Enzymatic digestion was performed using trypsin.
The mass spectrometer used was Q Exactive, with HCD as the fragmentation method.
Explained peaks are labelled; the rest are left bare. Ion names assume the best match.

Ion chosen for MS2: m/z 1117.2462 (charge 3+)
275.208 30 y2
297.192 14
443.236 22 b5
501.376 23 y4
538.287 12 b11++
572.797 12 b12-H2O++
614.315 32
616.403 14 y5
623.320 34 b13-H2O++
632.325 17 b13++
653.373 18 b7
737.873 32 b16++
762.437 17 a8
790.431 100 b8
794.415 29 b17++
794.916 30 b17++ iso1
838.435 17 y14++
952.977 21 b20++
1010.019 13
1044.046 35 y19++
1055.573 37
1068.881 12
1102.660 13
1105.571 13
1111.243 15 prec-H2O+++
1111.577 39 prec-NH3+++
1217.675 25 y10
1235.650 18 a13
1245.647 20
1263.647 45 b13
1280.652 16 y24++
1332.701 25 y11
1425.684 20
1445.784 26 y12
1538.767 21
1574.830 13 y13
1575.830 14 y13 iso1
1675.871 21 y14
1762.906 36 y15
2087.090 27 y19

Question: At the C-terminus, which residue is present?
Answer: K, that is, lysine.

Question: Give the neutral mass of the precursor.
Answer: The m/z less the proton mass (1.00728), all multiplied by 3, is 3348.717 Da.

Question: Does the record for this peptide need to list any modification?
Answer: No reportable modification.

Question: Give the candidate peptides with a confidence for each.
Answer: ATGGRPIHPTSSTPGGISTELDDETQKDLLKK, probability 99%

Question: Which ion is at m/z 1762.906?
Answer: At m/z 1762.906 the ion is y15, which denotes the last 15 residues (STELDDETQKDLLKK), charge 1+.

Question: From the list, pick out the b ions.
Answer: b5, b7, b8, b11, b13, b16, b17 and b20.

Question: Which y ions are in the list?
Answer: y2, y4, y5, y10, y11, y12, y13, y14, y15, y19 and y24.